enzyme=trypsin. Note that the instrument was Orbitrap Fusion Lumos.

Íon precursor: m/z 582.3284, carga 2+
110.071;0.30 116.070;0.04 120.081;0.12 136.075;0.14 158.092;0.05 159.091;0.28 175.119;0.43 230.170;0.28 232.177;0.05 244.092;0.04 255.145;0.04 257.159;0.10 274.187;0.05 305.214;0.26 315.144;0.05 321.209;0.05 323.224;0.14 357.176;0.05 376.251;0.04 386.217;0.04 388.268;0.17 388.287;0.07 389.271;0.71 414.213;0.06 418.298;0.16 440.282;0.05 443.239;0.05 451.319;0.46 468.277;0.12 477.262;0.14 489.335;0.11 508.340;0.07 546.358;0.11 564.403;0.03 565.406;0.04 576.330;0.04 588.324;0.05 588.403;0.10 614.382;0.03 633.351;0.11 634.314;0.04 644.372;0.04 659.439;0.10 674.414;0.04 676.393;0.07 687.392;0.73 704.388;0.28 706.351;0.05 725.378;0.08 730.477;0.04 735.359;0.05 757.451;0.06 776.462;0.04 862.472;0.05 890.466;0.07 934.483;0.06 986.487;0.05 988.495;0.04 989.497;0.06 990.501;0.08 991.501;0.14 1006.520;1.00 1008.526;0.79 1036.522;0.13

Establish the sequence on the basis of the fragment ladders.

Precursor neutral mass is 1162.642 Da (m/z 582.3284, charge state 2+).

y ions: C-terminus first, starting mass water plus a proton (19.018):
y1 175.119: +156.101 = R
y2 274.187: +99.068 = V
y ion 588.324: +314.137 = a gap consistent with Q + W
y ion 687.392: +99.068 = V
Subtract the last y ion from the whole peptide (MH+): 476.26 = a gap consistent with D + G, after taking off the terminal +304.21

b series from the N-terminal end, starting value H+ (1.007):
b2 477.262: +476.255 = a gap consistent with D + G, after taking off the terminal +304.21
b3 576.330: +99.068 = V
b4 633.351: +57.021 = G
b5 704.388: +71.037 = A
b6 890.466: +186.078 = W
(MH+ - H2O) less the final b ion: 255.17 = a gap consistent with R + V

These singly charged ions give only part of the sequence: (476.255 Da)VGAWVR.

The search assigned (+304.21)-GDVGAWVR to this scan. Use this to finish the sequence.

Gap 476.255 -> (+304.21)-GD (476.256)
Calculated mass 1162.642 Da; observed 1162.642 Da.

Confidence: confident
Ions assigned: 158.092 (y1-NH3+) | 159.091 (imm. W) | 175.119 (y1+) | 257.159 (y2-NH3+) | 274.187 (y2+) | 305.214 (tag ion) | 315.144 (GAW internal) | 414.213 (VGAW internal) | 443.239 (y3-NH3+) | 477.262 (b2+) | 576.330 (b3+) | 588.324 (y5+) | 633.351 (b4+) | 676.393 (a5+) | 687.392 (y6+) | 704.388 (b5+) | 862.472 (a6+) | 890.466 (b6+)